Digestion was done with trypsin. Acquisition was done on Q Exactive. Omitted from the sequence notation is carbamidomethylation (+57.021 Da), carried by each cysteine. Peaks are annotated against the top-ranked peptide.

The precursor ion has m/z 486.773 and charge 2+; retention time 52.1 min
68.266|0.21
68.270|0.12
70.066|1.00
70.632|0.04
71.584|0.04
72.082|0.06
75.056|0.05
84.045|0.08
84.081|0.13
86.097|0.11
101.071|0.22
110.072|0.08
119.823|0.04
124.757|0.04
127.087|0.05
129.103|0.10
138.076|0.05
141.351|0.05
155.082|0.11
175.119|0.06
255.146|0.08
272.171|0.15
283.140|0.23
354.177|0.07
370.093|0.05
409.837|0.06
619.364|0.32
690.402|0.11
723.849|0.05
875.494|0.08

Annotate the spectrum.
175.119 -> y1+, 272.171 -> y2+, 619.364 -> y5+, 690.402 -> y6+, 155.082 -> b2+, 283.140 -> b3+, 354.177 -> b4+, 127.087 -> a2+, 255.146 -> a3+, 70.066 -> immonium P, 84.045 -> immonium Q-NH3, 86.097 -> immonium L/I, 101.071 -> immonium Q, 110.072 -> immonium H

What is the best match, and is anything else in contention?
{"PGQAPLHPR": "99%"}

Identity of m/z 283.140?
The identity of the m/z 283.140 peak is b3+: the first 3 residues (PGQ), charge 1+.

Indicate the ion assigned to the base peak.
Assignment for m/z 70.066: immonium P, i.e. the immonium ion of proline.

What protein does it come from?
Treble clef zinc finger domain-containing protein (LtaPh_1803400, A0A640KEX0, Leishmania tarentolae), residues 195 to 203.